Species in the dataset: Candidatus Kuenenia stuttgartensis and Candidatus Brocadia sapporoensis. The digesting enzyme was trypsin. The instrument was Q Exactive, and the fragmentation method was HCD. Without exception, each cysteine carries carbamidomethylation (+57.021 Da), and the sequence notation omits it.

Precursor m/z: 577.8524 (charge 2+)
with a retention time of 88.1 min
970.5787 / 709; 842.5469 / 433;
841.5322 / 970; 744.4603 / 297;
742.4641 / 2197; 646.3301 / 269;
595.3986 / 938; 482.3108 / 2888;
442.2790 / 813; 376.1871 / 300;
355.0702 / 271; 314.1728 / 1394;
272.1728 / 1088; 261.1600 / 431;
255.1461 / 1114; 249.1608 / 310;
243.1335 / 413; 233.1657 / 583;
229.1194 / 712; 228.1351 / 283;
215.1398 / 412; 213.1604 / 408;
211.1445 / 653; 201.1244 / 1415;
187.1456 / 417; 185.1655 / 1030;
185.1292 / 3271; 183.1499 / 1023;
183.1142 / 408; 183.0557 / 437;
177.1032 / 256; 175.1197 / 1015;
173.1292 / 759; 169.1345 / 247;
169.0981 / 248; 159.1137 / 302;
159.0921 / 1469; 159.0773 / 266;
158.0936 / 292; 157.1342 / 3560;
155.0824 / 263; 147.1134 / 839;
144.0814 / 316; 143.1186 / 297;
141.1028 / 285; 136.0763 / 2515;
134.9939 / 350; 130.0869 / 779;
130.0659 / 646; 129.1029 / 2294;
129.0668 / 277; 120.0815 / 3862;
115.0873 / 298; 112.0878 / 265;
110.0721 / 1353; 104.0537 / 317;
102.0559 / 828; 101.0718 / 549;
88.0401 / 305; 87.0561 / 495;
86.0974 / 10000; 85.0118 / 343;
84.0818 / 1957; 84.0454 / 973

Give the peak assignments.
84.0454  imm(E-H2O)
86.0974  imm(L/I)
102.0559  imm(E)
112.0878  imm(R-NH3)
120.0815  imm(F)
157.1342  a2
158.0936  y1-NH3
175.1197  y1
183.1499  int. LP-CO
185.1292  b2
201.1244  int. EV-CO
211.1445  int. LP
215.1398  int. LE-CO
229.1194  int. EV
233.1657  int. FL-CO
243.1335  int. LE
255.1461  y2-NH3
261.1600  int. FL
272.1728  y2
314.1728  b3
376.1871  int. EVF
482.3108  y4
595.3986  y5
742.4641  y6
841.5322  y7
970.5787  y8

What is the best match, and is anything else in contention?
ALEVFLPIPR, 99%

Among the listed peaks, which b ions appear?
b2 and b3.

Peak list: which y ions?
y1, y2, y4, y5, y6, y7 and y8.

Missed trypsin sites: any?
None were missed.